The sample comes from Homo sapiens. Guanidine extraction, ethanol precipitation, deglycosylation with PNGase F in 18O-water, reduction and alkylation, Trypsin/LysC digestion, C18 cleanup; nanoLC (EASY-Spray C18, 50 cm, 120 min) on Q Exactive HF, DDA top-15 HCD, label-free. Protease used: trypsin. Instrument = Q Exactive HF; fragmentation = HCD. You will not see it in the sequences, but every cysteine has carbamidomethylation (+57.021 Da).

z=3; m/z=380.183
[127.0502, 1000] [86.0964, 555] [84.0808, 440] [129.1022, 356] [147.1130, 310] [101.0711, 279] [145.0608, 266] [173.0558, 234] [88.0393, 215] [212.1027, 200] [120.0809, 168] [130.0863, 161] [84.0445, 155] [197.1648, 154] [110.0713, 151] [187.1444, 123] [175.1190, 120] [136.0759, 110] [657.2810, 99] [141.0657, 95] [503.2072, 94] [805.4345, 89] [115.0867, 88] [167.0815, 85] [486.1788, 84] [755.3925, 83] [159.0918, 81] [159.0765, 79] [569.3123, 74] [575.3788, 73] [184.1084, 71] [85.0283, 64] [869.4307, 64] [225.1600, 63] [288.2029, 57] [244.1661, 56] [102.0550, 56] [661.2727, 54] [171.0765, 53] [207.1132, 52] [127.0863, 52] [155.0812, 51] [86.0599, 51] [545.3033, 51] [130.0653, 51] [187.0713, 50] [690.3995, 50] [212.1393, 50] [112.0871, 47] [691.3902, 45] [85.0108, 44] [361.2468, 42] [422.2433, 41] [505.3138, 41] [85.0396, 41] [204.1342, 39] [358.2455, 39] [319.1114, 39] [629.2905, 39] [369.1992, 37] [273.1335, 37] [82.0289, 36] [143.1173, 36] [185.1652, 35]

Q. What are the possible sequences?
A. GDPNWFM[+15.9949]KK
Estimated probability: 99%
Alternative assignments: -

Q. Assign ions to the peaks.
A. 84.0808 (K-17 immonium) | 88.0393 (D immonium) | 120.0809 (F immonium) | 129.1022 (y1-18) | 130.0863 (y1-17) | 145.0608 (a2) | 147.1130 (y1) | 159.0918 (W immonium) | 173.0558 (b2) | 358.2455 (y3-64) | 422.2433 (y3) | 505.3138 (y4-64) | 569.3123 (y4) | 691.3902 (y5-64) | 755.3925 (y5) | 805.4345 (y6-64) | 869.4307 (y6)

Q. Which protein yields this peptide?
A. Transgelin (TAGLN, Q01995), residues 147 to 155.

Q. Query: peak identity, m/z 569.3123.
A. The ion at m/z 569.3123 is y4, corresponding to the last 4 residues (FMKK), charge 1+.